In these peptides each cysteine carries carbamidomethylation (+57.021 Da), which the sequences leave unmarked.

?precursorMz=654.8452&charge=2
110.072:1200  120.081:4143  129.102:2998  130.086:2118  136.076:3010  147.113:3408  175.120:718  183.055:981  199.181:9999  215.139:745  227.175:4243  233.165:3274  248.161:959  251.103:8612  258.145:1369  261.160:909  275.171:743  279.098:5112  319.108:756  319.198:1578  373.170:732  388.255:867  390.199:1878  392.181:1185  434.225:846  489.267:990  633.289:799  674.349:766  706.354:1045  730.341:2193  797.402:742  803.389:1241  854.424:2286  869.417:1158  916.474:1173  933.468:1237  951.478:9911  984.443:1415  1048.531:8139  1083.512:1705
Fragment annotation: 147.113 = y1 +K, 248.161 = y2 +T, 319.198 = y3 +A, 434.225 = y4 +D, 797.402 = y7 +SYI, 854.424 = y8 +G, 951.478 = y9 +P, 1048.531 = y10 +P, 261.160 = b2 +FL, 129.102 = y1-H2O, 130.086 = y1-NH3, 390.199 = y7-H2O^2+, 933.468 = y9-H2O, 233.165 = a2, 251.103 = int. SY, 392.181 = int. YID, 633.289 = int. PGSYID, 120.081 = immonium F, 136.076 = immonium Y
Call: FLPPGSYIDATK
Confidence in the match: confident
Other possibilities: none found
Mods: none
Chemical formula: C62H93N13O18
Monoisotopic mass: 1307.6762 Da
Precursor mass error: -0.2 ppm
Cleavages seen: 8 of 11
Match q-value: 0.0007
Precursor neutral mass: 1307.676 Da

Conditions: The study's record names Spodoptera frugiperda and Trichoplusia ni. Experimental condition: strain: Sf21; material: cells; extract: tryptic peptides, high pH reversed-phase prefractionated; method: MaxQuant Andromeda peak list, HCD FTMS. The protease here was trypsin. These are deconvoluted peaks, so an ion of higher charge, the precursor included, can appear at its 1+ m/z.